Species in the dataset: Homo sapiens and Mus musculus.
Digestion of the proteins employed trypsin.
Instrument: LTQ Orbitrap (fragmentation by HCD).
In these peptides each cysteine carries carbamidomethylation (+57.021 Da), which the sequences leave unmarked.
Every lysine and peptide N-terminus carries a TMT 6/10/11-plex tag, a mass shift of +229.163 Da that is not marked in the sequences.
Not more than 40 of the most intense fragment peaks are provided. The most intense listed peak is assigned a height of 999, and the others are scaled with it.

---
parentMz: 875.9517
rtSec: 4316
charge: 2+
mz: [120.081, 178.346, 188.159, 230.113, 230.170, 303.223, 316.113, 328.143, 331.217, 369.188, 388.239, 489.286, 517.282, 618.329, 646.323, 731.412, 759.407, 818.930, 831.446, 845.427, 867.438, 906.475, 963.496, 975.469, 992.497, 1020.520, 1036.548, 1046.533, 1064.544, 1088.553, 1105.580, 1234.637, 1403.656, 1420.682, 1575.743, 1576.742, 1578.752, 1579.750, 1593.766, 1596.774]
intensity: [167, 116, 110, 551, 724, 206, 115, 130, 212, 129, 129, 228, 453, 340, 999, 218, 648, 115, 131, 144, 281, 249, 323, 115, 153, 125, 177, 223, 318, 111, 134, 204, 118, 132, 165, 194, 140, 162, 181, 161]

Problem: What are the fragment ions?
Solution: y2 at 230.113, y8 at 845.427, y9 at 992.497, y10 at 1105.580, y13 at 1420.682, b1 at 331.217, b2 at 388.239, b3 at 517.282, b4 at 646.323, b5 at 759.407, b6 at 906.475, b7 at 963.496, b8 at 1064.544, y3-NH3 at 369.188, y9-NH3 at 975.469, y10-NH3 at 1088.553, y13-NH3 at 1403.656, b8-H2O at 1046.533, a1 at 303.223, a3 at 489.286, a4 at 618.329, a5 at 731.412, a8 at 1036.548, precursor-NH3²⁺ at 867.438, internal GEE at 316.113, Imm-F at 120.081, whole tag at 230.170

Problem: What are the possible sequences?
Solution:
#1 TGEEIFGTIGMRPN (prob. 0.99)